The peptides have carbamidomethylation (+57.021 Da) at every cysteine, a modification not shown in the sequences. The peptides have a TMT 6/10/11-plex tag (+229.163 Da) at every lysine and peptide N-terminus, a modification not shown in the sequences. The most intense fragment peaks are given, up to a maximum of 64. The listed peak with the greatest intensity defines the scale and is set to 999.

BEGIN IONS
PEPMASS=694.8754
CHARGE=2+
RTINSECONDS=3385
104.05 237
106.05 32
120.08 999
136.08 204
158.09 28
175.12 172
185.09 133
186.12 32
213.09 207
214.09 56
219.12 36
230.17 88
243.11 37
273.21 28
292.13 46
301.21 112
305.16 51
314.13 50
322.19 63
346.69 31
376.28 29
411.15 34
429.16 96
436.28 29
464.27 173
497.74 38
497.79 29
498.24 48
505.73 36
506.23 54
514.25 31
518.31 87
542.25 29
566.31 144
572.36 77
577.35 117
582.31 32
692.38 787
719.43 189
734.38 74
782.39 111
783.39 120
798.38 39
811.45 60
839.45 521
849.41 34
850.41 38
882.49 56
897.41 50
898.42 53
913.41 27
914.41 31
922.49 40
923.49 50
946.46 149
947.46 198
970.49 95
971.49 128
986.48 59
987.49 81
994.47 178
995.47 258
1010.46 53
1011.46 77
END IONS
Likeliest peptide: ALSAFYQNVF
Estimated confidence: 0.35
Close rivals: n/a
Measured neutral mass: 1387.736 Da
Fragment matches: 120.08 (imm F), 136.08 (imm Y), 230.17 (tag ion), 273.21 (a1), 301.21 (b1), 572.36 (b4), 719.43 (b5), 882.49 (b6)

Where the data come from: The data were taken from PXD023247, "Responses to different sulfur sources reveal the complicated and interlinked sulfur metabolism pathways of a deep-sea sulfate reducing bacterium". This sample is of Oceanidesulfovibrio marinus origin. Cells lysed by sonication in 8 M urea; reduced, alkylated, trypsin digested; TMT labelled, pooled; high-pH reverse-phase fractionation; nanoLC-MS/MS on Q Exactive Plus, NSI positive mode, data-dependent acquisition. The sample: run type: fraction series; strain: CS1; material: cells. Enzymatic digestion was performed using trypsin. For these measurements the instrument was Q Exactive Plus and fragmentation was done by HCD.